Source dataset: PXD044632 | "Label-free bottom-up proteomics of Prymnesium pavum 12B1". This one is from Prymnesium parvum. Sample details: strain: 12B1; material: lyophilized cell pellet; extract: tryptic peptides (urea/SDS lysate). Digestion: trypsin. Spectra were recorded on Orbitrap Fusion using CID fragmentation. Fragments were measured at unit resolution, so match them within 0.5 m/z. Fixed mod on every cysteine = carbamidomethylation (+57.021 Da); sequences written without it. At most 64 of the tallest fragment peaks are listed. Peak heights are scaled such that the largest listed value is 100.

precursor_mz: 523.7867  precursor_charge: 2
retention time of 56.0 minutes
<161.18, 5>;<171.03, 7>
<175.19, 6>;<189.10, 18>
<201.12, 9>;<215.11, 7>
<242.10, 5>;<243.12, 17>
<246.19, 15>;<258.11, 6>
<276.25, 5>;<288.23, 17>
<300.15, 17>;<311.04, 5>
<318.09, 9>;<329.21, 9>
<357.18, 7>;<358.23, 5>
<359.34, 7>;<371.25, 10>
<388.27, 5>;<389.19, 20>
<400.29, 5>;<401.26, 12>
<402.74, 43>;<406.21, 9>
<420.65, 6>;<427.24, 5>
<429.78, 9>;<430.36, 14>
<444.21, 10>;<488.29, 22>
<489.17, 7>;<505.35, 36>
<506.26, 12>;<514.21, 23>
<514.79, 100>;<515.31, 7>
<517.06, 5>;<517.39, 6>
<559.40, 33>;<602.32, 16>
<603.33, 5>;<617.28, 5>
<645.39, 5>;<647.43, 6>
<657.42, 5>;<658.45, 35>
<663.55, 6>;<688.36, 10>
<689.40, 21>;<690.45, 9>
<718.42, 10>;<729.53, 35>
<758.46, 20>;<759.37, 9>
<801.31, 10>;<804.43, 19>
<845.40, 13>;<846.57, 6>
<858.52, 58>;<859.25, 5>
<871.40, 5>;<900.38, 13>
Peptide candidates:
#1 STEAVEALVK: confident, 99%
Modifications: none
Chemical formula: C45H79N11O17
Calculated monoisotopic mass: 1045.5655 Da
Matched intensity: 51%
Bond coverage: 8 of 9
Protein: RNA helicase (AB1Y20_012713, A0AB34IM75)
Residues: 65-74
Measured neutral mass: 1045.559 Da
Interpreted peaks: [(161.18, "a2"), (171.03, "b2-H2O"), (189.10, "b2"), (246.19, "y2"), (300.15, "b3-H2O"), (318.09, "b3"), (359.34, "y3"), (371.25, "b4-H2O"), (389.19, "b4"), (429.78, "y8++"), (430.36, "y4"), (488.29, "b5"), (489.17, "b5 M+1"), (514.79, "prec-H2O++"), (559.40, "y5"), (617.28, "b6"), (658.45, "y6"), (688.36, "b7"), (729.53, "y7"), (801.31, "b8"), (858.52, "y8"), (900.38, "b9")]